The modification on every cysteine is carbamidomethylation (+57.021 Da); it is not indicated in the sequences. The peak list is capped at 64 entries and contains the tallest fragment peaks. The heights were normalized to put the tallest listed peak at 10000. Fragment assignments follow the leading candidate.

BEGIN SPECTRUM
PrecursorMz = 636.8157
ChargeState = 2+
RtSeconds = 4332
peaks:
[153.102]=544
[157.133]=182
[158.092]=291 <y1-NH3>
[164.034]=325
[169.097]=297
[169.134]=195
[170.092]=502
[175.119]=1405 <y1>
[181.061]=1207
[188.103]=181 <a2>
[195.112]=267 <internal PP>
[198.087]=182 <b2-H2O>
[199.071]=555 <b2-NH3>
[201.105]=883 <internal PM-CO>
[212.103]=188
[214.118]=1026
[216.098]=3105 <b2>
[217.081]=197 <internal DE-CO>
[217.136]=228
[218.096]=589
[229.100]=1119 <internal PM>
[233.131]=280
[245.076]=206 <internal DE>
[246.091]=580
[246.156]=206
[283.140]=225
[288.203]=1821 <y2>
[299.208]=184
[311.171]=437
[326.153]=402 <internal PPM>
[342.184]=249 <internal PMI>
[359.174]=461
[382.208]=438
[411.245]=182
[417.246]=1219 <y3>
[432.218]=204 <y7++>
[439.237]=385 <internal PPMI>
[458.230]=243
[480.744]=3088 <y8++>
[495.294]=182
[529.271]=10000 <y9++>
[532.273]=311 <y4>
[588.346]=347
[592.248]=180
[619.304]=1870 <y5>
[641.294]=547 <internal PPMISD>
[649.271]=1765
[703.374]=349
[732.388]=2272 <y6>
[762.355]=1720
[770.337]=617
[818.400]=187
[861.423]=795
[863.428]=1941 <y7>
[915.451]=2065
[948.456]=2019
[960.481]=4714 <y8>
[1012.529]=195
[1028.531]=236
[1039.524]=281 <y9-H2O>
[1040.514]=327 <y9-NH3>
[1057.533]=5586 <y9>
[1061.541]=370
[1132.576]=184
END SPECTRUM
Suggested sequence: SQPPMISDELR
Estimated confidence: secure, 99%
Other candidates: none
Theoretical neutral mass: 1271.6180 Da; Intensity explained: 69%; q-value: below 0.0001; Protein match: NYN domain-containing protein (SPO3206, Q5LNJ8); Position in protein: 145-155; Order not shown by the fragments: S1-Q2

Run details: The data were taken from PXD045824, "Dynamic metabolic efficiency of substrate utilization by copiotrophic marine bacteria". Species in the dataset: Alteromonas macleodii and Ruegeria pomeroyi DSS-3. Sample conditions: strain: DSS-3; material: cells; medium: glucose + acetate. The peptides result from digestion with trypsin. Instrument of acquisition: Orbitrap Fusion.